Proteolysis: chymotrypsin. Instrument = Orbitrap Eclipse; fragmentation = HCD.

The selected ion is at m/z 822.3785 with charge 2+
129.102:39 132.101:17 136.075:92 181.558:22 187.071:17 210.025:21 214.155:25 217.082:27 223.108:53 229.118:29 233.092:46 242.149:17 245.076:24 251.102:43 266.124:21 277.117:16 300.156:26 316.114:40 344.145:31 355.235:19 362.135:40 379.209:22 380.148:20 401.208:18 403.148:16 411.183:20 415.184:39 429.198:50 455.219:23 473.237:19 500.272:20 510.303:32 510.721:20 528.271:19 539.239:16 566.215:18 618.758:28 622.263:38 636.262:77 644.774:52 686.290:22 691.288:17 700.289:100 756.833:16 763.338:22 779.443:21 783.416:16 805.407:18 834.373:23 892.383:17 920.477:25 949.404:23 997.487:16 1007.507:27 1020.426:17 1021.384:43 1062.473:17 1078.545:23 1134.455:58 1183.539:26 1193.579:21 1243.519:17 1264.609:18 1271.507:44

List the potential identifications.
  YSEADASHC(cam)IHQIL, 99%

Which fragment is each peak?
132.101: y1, 136.075: Imm-Y, 187.071: AD internal, 214.155: QI-CO internal, 217.082: SE internal, 223.108: a2, 233.092: b2-H2O, 242.149: QI internal, 251.102: b2, 266.124: HQ internal, 316.114: EAD internal, 355.235: y3-H2O, 362.135: b3-H2O, 379.209: IHQ internal, 380.148: b3, 403.148: SEAD internal, 411.183: HC(cam)I internal, 510.303: y4, 539.239: C(cam)IHQ internal, 566.215: b5, 636.262: b11²⁺, 691.288: b12-H2O²⁺, 700.289: b12²⁺, 756.833: b13²⁺, 783.416: y6, 920.477: y7, 1007.507: y8, 1021.384: b9, 1078.545: y9, 1134.455: b10, 1193.579: y10, 1243.519: a11, 1264.609: y11, 1271.507: b11

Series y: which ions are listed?
y1, y4, y6, y7, y8, y9, y10 and y11.